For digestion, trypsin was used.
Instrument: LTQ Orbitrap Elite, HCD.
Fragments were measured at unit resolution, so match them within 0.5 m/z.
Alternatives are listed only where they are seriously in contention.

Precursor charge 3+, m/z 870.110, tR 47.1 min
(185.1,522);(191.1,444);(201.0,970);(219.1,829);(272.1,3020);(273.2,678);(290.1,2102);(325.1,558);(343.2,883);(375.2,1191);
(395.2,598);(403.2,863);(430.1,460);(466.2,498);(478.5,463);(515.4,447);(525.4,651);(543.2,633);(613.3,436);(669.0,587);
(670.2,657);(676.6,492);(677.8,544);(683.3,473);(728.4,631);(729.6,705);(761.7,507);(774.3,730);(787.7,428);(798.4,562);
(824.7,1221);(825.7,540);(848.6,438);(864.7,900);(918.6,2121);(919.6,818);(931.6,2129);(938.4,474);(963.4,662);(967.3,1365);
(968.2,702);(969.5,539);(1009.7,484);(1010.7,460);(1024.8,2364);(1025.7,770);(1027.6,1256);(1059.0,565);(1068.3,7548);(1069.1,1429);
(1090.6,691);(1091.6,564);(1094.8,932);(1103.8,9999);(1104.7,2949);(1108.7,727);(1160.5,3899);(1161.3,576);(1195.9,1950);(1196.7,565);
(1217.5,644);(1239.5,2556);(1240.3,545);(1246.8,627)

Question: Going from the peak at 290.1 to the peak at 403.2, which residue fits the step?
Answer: The spacing of 113.1 matches leucine or isoleucine (L/I), whose residue mass is 113.1.

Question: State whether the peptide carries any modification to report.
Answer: Modifications to report: none.

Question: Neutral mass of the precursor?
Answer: Neutral mass = 3 × (m/z − 1.00728) = 2607.308 Da.

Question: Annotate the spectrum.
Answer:
191.1	a2
201.0	b2-H2O
219.1	b2
272.1	b3-H2O
290.1	b3
375.2	a4
403.2	b4
478.5	y4
543.2	b6-H2O
824.7	y16++
918.6	y8
919.6	y8 isotope
931.6	y18++
967.3	y19++
1009.7	b21++
1024.8	y20++
1068.3	y21++
1090.6	y10
1091.6	y10 isotope
1094.8	y22-H2O++
1103.8	y22++
1160.5	y23++
1195.9	y24++
1239.5	y25++
1246.8	y12

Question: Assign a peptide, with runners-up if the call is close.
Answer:
* MSALASDATITGDKGVGDPTEIAFIK: 99%

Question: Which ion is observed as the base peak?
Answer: m/z 1103.8 corresponds to y22++, i.e. the last 22 residues (ASDATITGDKGVGDPTEIAFIK), charge 2+.

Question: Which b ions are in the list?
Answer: b2, b3, b4 and b21.

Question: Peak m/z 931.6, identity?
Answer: At m/z 931.6 the ion is y18++, which denotes the last 18 residues (TITGDKGVGDPTEIAFIK), charge 2+.